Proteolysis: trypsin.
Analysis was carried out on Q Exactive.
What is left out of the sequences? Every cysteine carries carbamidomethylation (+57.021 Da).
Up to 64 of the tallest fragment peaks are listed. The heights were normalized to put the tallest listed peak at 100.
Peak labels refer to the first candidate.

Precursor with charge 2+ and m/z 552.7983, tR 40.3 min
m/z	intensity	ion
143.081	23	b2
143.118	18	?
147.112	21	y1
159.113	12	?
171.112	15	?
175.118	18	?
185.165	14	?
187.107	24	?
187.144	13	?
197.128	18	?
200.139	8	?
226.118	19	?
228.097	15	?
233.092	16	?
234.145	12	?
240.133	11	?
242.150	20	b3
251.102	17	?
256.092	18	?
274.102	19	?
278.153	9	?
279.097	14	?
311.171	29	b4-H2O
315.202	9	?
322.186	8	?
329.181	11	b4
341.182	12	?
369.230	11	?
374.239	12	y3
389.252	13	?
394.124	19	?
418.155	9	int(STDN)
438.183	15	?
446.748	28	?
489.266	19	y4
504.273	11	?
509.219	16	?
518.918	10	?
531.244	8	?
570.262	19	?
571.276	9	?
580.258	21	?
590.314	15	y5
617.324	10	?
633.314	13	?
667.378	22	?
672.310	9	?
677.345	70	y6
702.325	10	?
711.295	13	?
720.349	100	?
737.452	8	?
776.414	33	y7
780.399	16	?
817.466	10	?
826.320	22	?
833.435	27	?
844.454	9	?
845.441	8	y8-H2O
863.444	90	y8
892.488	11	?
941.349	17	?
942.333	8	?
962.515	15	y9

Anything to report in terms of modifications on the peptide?
No, nothing to report.

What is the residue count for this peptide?
11 amino acid residues.

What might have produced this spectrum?
AAVSVSTDNIK (confidence 0.99)
Apparently also in the isolation window: YDDMAACMK, 2+, precursor 552.71. Ions: y2 278.15, b2 279.10, b3 394.12, y3 438.18, y4 509.22, y5 580.26, y6 711.30, y7 826.32, y8 941.35